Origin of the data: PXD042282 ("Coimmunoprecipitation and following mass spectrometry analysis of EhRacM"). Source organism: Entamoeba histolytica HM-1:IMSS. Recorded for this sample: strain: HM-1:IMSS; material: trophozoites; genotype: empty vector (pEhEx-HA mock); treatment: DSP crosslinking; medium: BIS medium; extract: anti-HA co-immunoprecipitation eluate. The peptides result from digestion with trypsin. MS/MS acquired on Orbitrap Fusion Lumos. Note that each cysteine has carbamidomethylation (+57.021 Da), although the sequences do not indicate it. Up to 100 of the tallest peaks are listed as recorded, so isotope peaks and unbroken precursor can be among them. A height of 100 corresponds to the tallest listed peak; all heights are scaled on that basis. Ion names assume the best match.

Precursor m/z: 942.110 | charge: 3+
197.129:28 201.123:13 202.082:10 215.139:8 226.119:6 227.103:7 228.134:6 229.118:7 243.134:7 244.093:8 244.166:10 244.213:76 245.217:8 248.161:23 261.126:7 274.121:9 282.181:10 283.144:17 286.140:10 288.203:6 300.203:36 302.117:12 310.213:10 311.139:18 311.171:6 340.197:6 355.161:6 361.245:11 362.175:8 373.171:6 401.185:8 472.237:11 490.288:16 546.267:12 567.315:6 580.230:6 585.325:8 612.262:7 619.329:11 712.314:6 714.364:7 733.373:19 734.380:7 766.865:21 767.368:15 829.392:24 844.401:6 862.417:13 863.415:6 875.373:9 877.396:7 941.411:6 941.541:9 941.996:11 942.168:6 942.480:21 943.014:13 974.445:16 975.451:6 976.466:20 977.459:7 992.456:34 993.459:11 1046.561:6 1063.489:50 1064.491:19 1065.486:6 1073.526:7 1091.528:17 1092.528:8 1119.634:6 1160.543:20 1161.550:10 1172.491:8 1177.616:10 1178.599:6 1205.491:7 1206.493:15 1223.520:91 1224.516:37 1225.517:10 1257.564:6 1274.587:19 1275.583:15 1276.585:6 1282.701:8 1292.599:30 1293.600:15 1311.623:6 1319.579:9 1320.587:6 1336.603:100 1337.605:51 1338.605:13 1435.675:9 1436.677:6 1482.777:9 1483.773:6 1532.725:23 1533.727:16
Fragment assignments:
y11 1336.603
y10 1223.520
y11 13C 1337.605
y9 1063.489
y10 13C 1224.516
b9 992.456
b12 1292.599
internal PV 197.129
b8 829.392
y2 248.161
y13 1532.725
y13++ 766.865
y8 976.466
b11-H2O 1160.543
y6 733.373
y9 13C 1064.491
b12-H2O 1274.587
b10 1091.528
b9-H2O 974.445
y4 490.288
y13 13C 1533.727
b12-H2O 13C 1275.583
y13++ 13C 767.368
y10-NH3 1206.493
b12 13C 1293.600
y7 862.417
y11 13C2 1338.605
internal SL 201.123
y3 361.245
b9 13C 993.459
y5 619.329
b5 472.237
internal SN 202.082
internal PVL 310.213
internal LGD 286.140
y10 13C2 1225.517
b3-H2O 282.181
b11-H2O 13C 1161.550
y11-NH3 1319.579
internal LC 274.121
y12 1435.675
b10 13C 1092.528
internal NE 244.093
internal LT 215.139
b6 585.325
internal IE 243.134
b7 714.364
internal DI 229.118
y6 13C 734.380
y10++ 612.262
b10-H2O 1073.526
b9-H2O 13C 975.451
y9 13C2 1065.486
internal NPV 311.171
y12 13C 1436.677
internal SLGD 373.171
y7-H2O 844.401
b12-H2O 13C2 1276.585
b6-H2O 567.315
y7 13C 863.415
y11-NH3 13C 1320.587
Assignment: VSLGDIEDYVSNPVLCSNENEELTK (prob. 99%)
Elemental formula: C119H190N30O47S
Monoisotopic mass: 2823.3120 Da
Bonds covered: 18 of 24
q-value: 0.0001
Source protein: Acyl-coA synthetase, putative (EHI_131880, C4M5D7)
Location: 615-639
Measured neutral mass: 2823.308 Da
Residues the ladder does not order: V1-D5, S11-N12, T24-K25